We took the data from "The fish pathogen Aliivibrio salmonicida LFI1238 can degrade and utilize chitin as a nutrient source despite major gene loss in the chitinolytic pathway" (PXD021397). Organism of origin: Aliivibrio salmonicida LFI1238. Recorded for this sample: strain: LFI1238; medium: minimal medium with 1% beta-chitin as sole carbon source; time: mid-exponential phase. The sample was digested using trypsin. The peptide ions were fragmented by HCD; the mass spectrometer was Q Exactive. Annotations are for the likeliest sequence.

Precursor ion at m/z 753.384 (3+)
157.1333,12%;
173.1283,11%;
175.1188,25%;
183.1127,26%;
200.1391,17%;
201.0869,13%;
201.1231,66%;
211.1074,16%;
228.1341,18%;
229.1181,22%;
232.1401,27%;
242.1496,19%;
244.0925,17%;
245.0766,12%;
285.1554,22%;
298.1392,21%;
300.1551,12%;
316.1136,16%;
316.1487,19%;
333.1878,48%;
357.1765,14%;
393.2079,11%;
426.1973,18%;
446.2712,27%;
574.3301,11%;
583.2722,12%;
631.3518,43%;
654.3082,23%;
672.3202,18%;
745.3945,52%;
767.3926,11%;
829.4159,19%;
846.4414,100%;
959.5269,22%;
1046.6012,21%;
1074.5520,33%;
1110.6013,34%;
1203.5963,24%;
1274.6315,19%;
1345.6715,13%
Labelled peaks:
846.4414,y8+
201.1231,a2+
745.3945,y7+
333.1878,y3+
631.3518,y6+
1074.5520,y10+
232.1401,y2+
446.2712,y4+
175.1188,y1+
1203.5963,y11+
654.3082,b7-H2O+
959.5269,y9+
229.1181,b2+
298.1392,b3-H2O+
316.1487,b3+
1274.6315,y12+
242.1496,int(IQ)
672.3202,b7+
244.0925,int(DGA)
211.1074,b2-H2O+
316.1136,int(AED)
357.1765,int(LDGA)
1345.6715,y13+
201.0869,int(AE)
245.0766,int(ED)
583.2722,b6-H2O+
767.3926,b8-H2O+
574.3301,y5+
Match: EVSLDGAIQAAEDITNGQITGR, almost certain
Formula: C93H156N28O37
Calculated mass: 2257.1186 Da
Intensity explained: 77%
Bonds covered: 16 of 21
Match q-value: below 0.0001
Taxon: Aliivibrio salmonicida
Measured neutral mass: 2257.130 Da